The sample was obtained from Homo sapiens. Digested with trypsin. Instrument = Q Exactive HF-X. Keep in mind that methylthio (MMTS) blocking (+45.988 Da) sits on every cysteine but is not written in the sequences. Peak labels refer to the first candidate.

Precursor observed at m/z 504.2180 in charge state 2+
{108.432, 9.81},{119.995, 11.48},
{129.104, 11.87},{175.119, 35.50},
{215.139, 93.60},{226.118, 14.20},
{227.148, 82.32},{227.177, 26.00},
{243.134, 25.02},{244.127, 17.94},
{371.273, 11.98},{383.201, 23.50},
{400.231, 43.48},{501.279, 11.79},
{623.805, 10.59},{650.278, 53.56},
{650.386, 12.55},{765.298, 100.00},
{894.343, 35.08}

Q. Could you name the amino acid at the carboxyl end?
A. Arginine [R].

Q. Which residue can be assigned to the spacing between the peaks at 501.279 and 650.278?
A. The difference is 148.999, which corresponds to cysteine (C) with methylthio (MMTS) blocking, residue mass 148.997.

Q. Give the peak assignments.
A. 175.12 y1; 400.23 y3; 501.28 y4; 650.28 y5; 765.30 y6; 894.34 y7; 243.13 b2; 383.20 y3-NH3; 215.14 a2; 226.12 int PQ

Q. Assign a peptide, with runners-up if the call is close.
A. {"LEDCTPQR": "99%"}

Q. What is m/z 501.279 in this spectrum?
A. The signal at m/z 501.279 is annotated y4: the last 4 residues (TPQR), charge 1+.

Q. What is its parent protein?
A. Tetraspanin-6 (TSPAN6, O43657), residues 180 to 187.

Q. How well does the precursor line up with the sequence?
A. That is an error of +0.2 ppm, since the calculated m/z is 504.2179.